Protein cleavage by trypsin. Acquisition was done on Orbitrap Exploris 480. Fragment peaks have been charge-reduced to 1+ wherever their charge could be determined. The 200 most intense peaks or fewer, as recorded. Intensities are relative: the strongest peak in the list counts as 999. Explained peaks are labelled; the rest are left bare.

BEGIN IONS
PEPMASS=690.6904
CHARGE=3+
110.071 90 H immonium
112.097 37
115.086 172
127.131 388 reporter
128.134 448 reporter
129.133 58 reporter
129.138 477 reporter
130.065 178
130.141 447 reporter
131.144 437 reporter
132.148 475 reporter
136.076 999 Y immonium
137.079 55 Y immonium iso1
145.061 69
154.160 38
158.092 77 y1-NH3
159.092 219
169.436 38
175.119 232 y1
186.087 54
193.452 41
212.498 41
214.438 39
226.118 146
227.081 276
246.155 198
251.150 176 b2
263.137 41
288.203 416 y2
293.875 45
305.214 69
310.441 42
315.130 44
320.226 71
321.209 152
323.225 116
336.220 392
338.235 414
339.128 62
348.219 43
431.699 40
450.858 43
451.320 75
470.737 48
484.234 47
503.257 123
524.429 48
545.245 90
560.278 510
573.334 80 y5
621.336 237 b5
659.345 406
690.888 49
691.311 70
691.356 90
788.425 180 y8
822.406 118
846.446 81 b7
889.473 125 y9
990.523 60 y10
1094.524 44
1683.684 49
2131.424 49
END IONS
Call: LHEQLPQYATTGSAGLDLR (near certain, 99%)
PTMs: none | Molecular formula: C90H144N26O30 | Monoisotopic mass: 2069.0542 Da | Precursor mass error: -2.3 ppm | Matched intensity: 53% | Bonds covered: 9 of 18 | Neutral mass: 2069.049 Da